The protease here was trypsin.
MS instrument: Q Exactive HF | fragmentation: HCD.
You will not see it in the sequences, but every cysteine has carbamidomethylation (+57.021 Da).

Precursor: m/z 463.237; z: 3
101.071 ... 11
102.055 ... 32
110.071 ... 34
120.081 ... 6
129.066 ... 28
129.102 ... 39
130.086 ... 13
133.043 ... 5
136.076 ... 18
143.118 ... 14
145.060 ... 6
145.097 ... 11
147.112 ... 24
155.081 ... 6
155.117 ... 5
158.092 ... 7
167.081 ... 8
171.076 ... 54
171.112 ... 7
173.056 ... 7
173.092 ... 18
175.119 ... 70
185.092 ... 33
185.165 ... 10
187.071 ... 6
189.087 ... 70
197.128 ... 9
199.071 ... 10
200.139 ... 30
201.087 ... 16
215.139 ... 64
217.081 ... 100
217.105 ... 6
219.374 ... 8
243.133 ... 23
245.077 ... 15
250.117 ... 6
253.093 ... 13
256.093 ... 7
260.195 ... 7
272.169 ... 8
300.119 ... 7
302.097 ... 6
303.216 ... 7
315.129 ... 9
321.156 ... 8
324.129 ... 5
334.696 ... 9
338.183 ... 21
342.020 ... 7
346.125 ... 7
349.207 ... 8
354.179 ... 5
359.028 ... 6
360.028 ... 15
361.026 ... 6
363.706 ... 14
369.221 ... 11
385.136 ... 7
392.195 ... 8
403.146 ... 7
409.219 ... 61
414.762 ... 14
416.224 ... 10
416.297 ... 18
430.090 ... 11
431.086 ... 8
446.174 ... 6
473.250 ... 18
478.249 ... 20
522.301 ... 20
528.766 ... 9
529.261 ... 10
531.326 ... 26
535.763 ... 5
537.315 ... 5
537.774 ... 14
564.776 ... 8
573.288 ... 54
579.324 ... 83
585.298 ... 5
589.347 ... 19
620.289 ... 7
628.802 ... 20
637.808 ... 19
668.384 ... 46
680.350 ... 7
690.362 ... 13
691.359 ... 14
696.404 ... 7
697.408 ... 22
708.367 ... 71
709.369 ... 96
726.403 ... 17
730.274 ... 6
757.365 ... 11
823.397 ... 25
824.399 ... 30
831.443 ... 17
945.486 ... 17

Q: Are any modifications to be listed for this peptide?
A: Modifications to report: none.

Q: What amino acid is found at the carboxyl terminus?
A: Arginine [R].

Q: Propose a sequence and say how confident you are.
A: LEAENYHDIKR (99%)

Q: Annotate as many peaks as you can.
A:
102.055  imm(E)
110.071  imm(H)
136.076  imm(Y)
158.092  y1-NH3
175.119  y1
200.139  y3-NH3²⁺
215.139  a2
243.133  b2
303.216  y2
315.129  internal AEN
334.696  y5²⁺
416.224  y6²⁺
416.297  y3
473.250  y7²⁺
528.766  y8-H2O²⁺
529.261  y8-NH3²⁺
531.326  y4
537.774  y8²⁺
564.776  y9-NH3²⁺
573.288  y9²⁺
628.802  y10-H2O²⁺
637.808  y10²⁺
668.384  y5
831.443  y6
945.486  y7

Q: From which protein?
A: Spectrin beta chain, non-erythrocytic 1 (SPTBN1, Q01082), residues 488 to 498.

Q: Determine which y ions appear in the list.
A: y1, y2, y3, y4, y5, y6, y7, y8, y9 and y10.

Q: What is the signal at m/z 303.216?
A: The ion y2 gives the peak at m/z 303.216; it corresponds to the last 2 residues (KR), charge 1+.

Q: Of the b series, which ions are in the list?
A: b2.